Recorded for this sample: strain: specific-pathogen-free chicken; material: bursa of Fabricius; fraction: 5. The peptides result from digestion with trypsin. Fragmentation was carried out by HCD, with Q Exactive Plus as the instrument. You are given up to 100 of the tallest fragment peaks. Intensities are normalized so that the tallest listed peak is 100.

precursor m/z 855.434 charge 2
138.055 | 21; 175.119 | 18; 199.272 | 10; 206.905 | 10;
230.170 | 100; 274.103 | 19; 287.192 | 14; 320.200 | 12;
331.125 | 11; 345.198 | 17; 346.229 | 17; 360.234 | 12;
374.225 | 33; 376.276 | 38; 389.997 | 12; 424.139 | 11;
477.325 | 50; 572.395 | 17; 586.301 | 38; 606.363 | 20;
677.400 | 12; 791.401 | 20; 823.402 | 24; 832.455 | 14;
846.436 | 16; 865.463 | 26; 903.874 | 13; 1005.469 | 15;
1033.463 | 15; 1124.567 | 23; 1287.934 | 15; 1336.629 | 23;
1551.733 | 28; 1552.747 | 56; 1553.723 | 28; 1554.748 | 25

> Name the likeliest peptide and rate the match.
#1 [TMT6plex]-GSPDC[Carbamidomethyl]VGMAETK[TMT6plex] 0.99

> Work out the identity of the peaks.
y1 (376.276) | y2 (477.325) | y3 (606.363) | y4 (677.400) | y6 (865.463) | y8 (1124.567) | y10 (1336.629) | b1 (287.192) | b2 (374.225) | b4 (586.301) | b8 (1033.463) | a2 (346.229) | a8 (1005.469) | parent-H2O++ (846.436) | intact tag (230.170)

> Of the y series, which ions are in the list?
y1, y2, y3, y4, y6, y8 and y10.

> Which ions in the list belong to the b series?
b1, b2, b4 and b8.